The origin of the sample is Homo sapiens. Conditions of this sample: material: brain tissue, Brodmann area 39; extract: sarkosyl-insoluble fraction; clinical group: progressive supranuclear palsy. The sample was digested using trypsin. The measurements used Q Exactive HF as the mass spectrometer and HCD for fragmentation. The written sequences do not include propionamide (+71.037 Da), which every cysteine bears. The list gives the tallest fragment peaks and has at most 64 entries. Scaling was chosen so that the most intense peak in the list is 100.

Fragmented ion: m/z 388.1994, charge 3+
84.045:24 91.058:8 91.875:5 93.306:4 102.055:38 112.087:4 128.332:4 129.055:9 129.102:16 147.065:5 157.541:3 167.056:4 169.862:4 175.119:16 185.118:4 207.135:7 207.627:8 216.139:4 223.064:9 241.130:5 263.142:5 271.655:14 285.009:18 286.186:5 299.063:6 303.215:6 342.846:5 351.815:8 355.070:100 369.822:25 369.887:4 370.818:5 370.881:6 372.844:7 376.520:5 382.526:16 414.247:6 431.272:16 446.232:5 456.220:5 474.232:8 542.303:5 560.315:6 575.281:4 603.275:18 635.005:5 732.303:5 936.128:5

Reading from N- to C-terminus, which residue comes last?
Arginine (R).

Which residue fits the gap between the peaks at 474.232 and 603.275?
The peaks are 129.043 apart, matching glutamate (E) with residue mass 129.043.

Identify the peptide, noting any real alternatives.
1. TRESEEQKR: firm, 99%

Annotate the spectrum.
imm E-H2O 84.045; imm E 102.055; imm R-NH3 112.087; y1 175.119; y3-NH3^2+ 207.627; y3^2+ 216.139; b2-NH3 241.130; y4-H2O^2+ 271.655; y2-NH3 286.186; y2 303.215; prec-NH3^3+ 382.526; y3-NH3 414.247; y3 431.272; b4-H2O 456.220; b4 474.232; y4-H2O 542.303; y4 560.315; a5 575.281; b5 603.275